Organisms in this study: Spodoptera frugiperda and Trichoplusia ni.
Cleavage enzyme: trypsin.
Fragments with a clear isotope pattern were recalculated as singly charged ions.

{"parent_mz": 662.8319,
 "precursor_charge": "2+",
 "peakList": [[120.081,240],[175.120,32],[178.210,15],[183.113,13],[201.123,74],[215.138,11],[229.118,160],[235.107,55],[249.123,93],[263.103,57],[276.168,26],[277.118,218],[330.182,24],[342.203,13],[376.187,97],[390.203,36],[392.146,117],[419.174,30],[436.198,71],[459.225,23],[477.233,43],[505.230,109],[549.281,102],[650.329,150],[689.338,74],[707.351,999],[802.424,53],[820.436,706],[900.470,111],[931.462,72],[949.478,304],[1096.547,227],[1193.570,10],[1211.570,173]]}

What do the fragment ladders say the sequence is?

The precursor ion at m/z 662.8319 carries charge 2+, so its neutral mass is 1323.649 Da.

From the C-terminus, the y series, with water plus one proton (19.018) as its origin:
y1 175.120: +156.102 = R
y2 276.168: +101.048 = T
y3 436.198: +160.030 = C(+57.02)
y4 549.281: +113.083 = L/I
y5 650.329: +101.048 = T
y6 707.351: +57.022 = G
y7 820.436: +113.085 = L/I
y8 949.478: +129.042 = E
y9 1096.547: +147.069 = F
y10 1211.570: +115.023 = D
Intact peptide (MH+) less the final y ion: 113.09 = L/I

b series, N-terminal residue first, counted from a proton (1.007):
b2 229.118: +228.111 = maybe D + L/I, or E + V, or M + P; order not shown
b3 376.187: +147.069 = F
b4 505.230: +129.043 = E

Match: LDFELGTLC(cam)TR, calculated mass 1323.649 Da. The mass differences alone cannot distinguish L from I.

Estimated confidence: confident, 99%
Identified fragments: 707.351 = y6; 820.436 = y7; 949.478 = y8; 120.081 = F immonium; 1096.547 = y9; 277.118 = FE internal; 1211.570 = y10; 229.118 = b2; 650.329 = y5; 392.146 = DFE internal; 505.230 = b4; 549.281 = y4; 376.187 = b3; 249.123 = FE-28 internal; 201.123 = a2; 689.338 = y6-18; 931.462 = y8-18; 436.198 = y3; 263.103 = DF internal; 235.107 = DF-28 internal; 802.424 = y7-18; 477.233 = a4; 390.203 = FEL internal; 175.120 = y1; 419.174 = y3-17; 276.168 = y2; 215.138 = TL internal; 1193.570 = y10-18